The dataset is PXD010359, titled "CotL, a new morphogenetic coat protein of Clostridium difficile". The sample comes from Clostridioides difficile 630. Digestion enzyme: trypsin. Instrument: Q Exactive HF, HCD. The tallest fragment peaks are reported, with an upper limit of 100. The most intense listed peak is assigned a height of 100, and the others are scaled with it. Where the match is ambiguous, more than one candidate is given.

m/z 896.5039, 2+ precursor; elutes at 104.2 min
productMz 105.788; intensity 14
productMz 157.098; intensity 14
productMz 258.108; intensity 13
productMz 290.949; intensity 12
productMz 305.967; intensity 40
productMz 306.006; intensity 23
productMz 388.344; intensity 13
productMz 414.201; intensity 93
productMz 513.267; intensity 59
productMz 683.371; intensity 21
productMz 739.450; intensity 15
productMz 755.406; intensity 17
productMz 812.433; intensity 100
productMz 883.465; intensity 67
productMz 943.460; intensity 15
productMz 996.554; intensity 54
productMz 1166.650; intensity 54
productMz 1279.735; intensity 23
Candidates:
* (+43.01)-LAGEVLGIIAGPSPAEVR 90%
Modifications: carbamylation on the N-terminus | Calculated mass: 1790.9890 Da | Intensity explained: 80% | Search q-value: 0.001 | Source protein: Ethanolamine carboxysome structural protein (eutL, Q187M5) | Residues: 79-96 | Organism: Clostridioides difficile | Order taken from the database: A2-E4, P12-R18
Assigned peaks:
755.41,y(7)
812.43,y(8)
883.47,y(9)
996.55,y(10)
1166.65,y(12)
1279.74,y(13)
157.10,b(1)
414.20,b(4)
513.27,b(5)
683.37,b(7)
258.11,int(AGE)